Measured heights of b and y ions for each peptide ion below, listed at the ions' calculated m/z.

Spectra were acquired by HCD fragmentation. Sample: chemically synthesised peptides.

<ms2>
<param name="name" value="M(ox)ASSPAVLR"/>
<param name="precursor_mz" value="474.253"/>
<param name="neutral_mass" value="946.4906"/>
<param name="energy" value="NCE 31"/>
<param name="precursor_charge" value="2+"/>
<mz>175.1190 219.0798 278.1843 288.2030 306.1118 321.7003 387.2714 393.1439 458.3085 555.3613 642.3933 660.3021 729.4254 800.4625</mz>
<i>0.13 0.58 0.24 0.12 0.08 0.02 0.06 0.02 0.10 0.73 0.52 0.01 1.00 0.26</i>
<assignment>"y(1)" "b(2)" "y(5)^2" "y(2)" "b(3)" "y(6)^2" "y(3)" "b(4)" "y(4)" "y(5)" "y(6)" "b(7)" "y(7)" "y(8)"</assignment>
</ms2>

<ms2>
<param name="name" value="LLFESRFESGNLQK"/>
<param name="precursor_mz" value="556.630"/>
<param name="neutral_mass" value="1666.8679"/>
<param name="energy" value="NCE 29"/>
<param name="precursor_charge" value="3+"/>
<mz>147.1128 227.1754 275.1714 374.2438 539.7856 583.3016 583.7957 646.3519 647.8229 697.3591 721.3572 775.3945 777.8992</mz>
<i>0.09 0.22 0.03 0.01 0.02 0.14 0.07 0.04 0.16 0.01 1.00 0.02 0.23</i>
<assignment>"y(1)" "b(2)" "y(2)" "b(3)" "y(9)^2" "y(10)^2" "b(10)^2" "y(6)" "y(11)^2" "b(12)^2" "y(12)^2" "y(7)" "y(13)^2"</assignment>
</ms2>

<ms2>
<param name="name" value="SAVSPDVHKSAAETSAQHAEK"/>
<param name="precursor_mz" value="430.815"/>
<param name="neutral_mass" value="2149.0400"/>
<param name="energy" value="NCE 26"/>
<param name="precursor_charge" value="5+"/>
<mz>147.1128 159.0764 242.6293 258.1448 276.1554 342.1772 345.1768 347.1925 384.1999 385.6932 427.2141 436.2170 453.2284 484.2514 498.9147 500.7383 531.9375 536.2569 540.2776 570.2798 571.7755 602.6307 612.3100 615.2914 625.6379 631.6414 679.3389 683.3471 747.8684 770.3792 797.4026 854.9161 871.4268 1000.4694</mz>
<i>0.13 0.51 0.02 0.15 0.02 0.07 0.05 0.14 0.02 0.19 0.06 0.25 0.09 0.18 0.11 0.06 0.13 0.13 0.03 0.39 0.09 1.00 0.13 0.11 0.10 0.52 0.12 0.21 0.14 0.26 0.09 0.09 0.20 0.05</i>
<assignment>"y(1)" "b(2)" "y(4)^2" "b(3)" "y(2)" "y(6)^2" "b(4)" "y(3)" "b(12)^3" "y(7)^2" "b(13)^3" "y(8)^2" "y(13)^3" "y(4)" "y(14)^3" "y(9)^2" "y(15)^3" "y(10)^2" "b(11)^2" "y(16)^3" "y(11)^2" "y(17)^3" "y(5)" "y(12)^2" "b(19)^3" "y(18)^3" "y(13)^2" "y(6)" "y(14)^2" "y(7)" "y(15)^2" "y(16)^2" "y(8)" "y(9)"</assignment>
</ms2>

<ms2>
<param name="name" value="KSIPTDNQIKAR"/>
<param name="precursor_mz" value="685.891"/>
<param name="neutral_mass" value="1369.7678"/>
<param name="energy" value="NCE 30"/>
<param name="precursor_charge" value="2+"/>
<mz>175.1190 216.1343 329.2183 521.7856 578.3276 621.8437 642.3457 729.4366 945.5112 1042.5640 1242.6801</mz>
<i>0.06 0.04 0.29 0.37 0.18 0.10 0.08 0.11 0.04 1.00 0.06</i>
<assignment>"y(1)" "b(2)" "b(3)" "y(9)^2" "y(10)^2" "y(11)^2" "b(6)" "y(6)" "y(8)" "y(9)" "y(11)"</assignment>
</ms2>

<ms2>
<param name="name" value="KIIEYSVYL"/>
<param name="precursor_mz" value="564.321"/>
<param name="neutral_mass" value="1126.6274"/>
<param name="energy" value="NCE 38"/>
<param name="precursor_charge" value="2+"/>
<mz>132.1019 242.1863 295.1652 355.2704 484.3130 647.3763 734.4083 833.4767 996.5400</mz>
<i>0.77 0.06 1.00 0.17 0.13 0.17 0.26 0.29 0.03</i>
<assignment>"y(1)" "b(2)" "y(2)" "b(3)" "b(4)" "b(5)" "b(6)" "b(7)" "b(8)"</assignment>
</ms2>

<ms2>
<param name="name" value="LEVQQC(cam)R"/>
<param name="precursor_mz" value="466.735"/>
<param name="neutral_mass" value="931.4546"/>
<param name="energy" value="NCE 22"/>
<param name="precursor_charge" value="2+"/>
<mz>175.1190 243.1339 296.1370 335.1496 342.2024 345.6712 410.1925 463.2082 470.2609 591.2668 598.3195 690.3351 758.3502 819.3777</mz>
<i>0.04 0.98 0.03 0.10 0.16 0.42 0.05 0.30 0.05 0.49 0.02 1.00 0.01 0.14</i>
<assignment>"y(1)" "b(2)" "y(4)^2" "y(2)" "b(3)" "y(5)^2" "y(6)^2" "y(3)" "b(4)" "y(4)" "b(5)" "y(5)" "b(6)" "y(6)"</assignment>
</ms2>

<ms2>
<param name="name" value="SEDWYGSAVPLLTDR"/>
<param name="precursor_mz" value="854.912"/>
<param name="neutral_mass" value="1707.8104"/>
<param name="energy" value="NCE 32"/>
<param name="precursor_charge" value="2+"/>
<mz>175.1190 217.0819 290.1459 332.1089 391.1936 504.2776 518.1882 617.3617 681.2515 714.4145 738.2729 813.4828 825.3050 884.5200 896.3421 971.5520 995.4105 1028.5735 1191.6368 1377.7162 1492.7430</mz>
<i>0.23 0.16 0.03 0.50 0.11 0.07 0.14 0.02 0.08 0.94 0.02 0.26 0.01 0.21 0.03 0.21 0.02 1.00 0.50 0.04 0.03</i>
<assignment>"y(1)" "b(2)" "y(2)" "b(3)" "y(3)" "y(4)" "b(4)" "y(5)" "b(5)" "y(6)" "b(6)" "y(7)" "b(7)" "y(8)" "b(8)" "y(9)" "b(9)" "y(10)" "y(11)" "y(12)" "y(13)"</assignment>
</ms2>